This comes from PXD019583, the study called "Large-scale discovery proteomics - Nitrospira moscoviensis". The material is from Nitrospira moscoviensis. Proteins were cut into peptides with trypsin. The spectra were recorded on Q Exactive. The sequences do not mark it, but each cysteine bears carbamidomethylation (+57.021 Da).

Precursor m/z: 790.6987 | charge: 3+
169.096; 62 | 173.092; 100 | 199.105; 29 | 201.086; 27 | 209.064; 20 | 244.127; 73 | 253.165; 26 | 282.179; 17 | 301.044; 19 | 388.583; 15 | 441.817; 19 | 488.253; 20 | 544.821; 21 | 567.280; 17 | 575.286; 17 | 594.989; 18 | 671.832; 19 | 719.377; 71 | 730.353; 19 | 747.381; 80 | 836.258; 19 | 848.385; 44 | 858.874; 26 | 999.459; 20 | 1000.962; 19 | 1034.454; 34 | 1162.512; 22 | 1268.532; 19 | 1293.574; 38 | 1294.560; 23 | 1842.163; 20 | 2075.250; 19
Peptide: TAAEPAIAAGSHMQADSWSGQAGR 90%
Modified residues: none; Chemical formula: C98H152N32O35S; Mass error: -3.2 ppm; Explained intensity: 41%; Bonds covered: 10 of 23; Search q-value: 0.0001; From protein: LCCL domain-containing protein (NITMOv2_4098, A0A0K2GHQ8); Location: 152-175; Taxon: Nitrospira moscoviensis; Neutral mass: 2369.074 Da; Residues the ladder does not order: T1-A2, P5-I7, A8-H12, A15-D16, S17-W18, G20-R24
Labelled peaks:
y5+	488.253
y6+	575.286
y8+	848.385
y10+	1034.454
y11+	1162.512
y12+	1293.574
y17++	858.874
y20++	999.459
b2+	173.092
b3+	244.127
int(PAI)	282.179